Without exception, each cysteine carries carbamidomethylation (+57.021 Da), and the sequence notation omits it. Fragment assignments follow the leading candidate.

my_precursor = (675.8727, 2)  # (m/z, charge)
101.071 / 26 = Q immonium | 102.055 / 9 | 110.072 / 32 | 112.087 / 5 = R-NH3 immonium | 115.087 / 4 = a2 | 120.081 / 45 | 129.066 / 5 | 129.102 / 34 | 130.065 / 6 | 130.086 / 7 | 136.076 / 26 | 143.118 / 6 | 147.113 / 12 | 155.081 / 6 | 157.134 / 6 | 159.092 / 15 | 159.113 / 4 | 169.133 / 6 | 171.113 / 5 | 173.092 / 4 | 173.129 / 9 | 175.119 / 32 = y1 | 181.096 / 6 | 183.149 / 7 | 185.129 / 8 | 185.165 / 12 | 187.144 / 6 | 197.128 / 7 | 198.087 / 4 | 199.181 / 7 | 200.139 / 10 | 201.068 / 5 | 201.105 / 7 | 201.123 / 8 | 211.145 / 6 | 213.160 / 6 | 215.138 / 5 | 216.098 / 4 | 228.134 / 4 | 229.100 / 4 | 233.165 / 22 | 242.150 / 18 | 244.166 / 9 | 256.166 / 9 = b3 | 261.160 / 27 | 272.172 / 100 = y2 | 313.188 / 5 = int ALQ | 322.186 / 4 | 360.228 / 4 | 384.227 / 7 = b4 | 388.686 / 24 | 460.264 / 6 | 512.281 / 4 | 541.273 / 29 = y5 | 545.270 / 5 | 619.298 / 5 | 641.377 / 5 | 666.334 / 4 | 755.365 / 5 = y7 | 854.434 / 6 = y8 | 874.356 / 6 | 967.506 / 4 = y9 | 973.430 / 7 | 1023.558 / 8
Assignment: AALQLVVDPGDPR - very strong
Molecular formula: C59H99N17O19
Monoisotopic mass: 1349.7303 Da
Explained intensity: 31%
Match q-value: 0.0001
Taxon: Homo sapiens
Stretches of unproven order: A1-L3, V7-D8, P9-D11

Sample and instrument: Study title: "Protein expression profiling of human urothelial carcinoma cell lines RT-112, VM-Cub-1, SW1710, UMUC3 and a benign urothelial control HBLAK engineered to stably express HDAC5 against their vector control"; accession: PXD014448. The sample was prepared from Homo sapiens. Cells lysed in urea/thiourea/CHAPS buffer, proteins stacked in acrylamide gel, in-gel trypsin digestion; label-free LC-MS on Ultimate 3000 RSLC with 2 h gradient and Q Exactive Plus, data-dependent top10; MaxQuant LFQ. Sample conditions: strain: RT-112; material: cultured cells; genotype: HDAC5 overexpression (lentiviral); health: urothelial carcinoma; medium: DMEM GlutaMAX with 10% fetal calf serum. The enzyme used for digestion was trypsin. The technique used to fragment the peptides was HCD.